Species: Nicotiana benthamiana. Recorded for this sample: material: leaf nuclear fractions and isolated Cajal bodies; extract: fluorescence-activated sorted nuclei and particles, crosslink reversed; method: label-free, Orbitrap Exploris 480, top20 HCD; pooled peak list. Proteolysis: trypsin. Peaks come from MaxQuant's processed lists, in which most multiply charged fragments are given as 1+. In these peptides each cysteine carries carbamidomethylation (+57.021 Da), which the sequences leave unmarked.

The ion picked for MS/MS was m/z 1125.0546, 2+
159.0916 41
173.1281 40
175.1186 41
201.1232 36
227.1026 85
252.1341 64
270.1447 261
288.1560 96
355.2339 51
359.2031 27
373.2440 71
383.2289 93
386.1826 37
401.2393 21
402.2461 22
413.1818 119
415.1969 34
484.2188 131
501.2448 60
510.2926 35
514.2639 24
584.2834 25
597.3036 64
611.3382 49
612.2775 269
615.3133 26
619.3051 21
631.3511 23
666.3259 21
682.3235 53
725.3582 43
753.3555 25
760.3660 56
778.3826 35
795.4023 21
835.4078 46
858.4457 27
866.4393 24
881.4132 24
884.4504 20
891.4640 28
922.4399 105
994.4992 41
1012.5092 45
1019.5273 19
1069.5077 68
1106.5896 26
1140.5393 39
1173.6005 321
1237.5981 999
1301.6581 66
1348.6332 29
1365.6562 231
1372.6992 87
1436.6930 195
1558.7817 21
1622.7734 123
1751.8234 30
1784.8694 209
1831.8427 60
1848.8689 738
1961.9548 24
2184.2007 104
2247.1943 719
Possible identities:
* ISSIPEWAQPAFSGM(+15.99)TQLNR, probability 0.99
Mods: oxidation on M15 | Calculated mass: 2248.0947 Da | Error: -0.0 ppm | Explained intensity: 76% | Cleavages seen: 16 of 19 | Observed mass: 2248.095 Da
Marked peaks:
  159.0916 imm. W
  173.1281 a2
  175.1186 y1
  201.1232 b2
  227.1026 PE internal
  270.1447 b3-H2O
  288.1560 b3
  373.2440 a4
  383.2289 b4-H2O
  386.1826 WAQ internal
  401.2393 b4
  402.2461 y3
  413.1818 PEW internal
  484.2188 PEWA internal
  612.2775 PEWAQ internal
  619.3051 y11^2
  631.3511 y5
  778.3826 y6
  795.4023 b7-H2O
  835.4078 y7
  858.4457 y8-CH4SO
  866.4393 b8-H2O
  884.4504 b8
  922.4399 y8
  994.4992 b9-H2O
  1012.5092 b9
  1069.5077 y9
  1140.5393 y10
  1173.6005 y11-CH4SO
  1237.5981 y11
  1301.6581 y12-CH4SO
  1348.6332 y12-NH3
  1365.6562 y12
  1372.6992 y13-CH4SO
  1436.6930 y13
  1558.7817 y14-CH4SO
  1622.7734 y14
  1751.8234 y15
  1784.8694 y16-CH4SO
  1831.8427 y16-NH3
  1848.8689 y16
  1961.9548 y17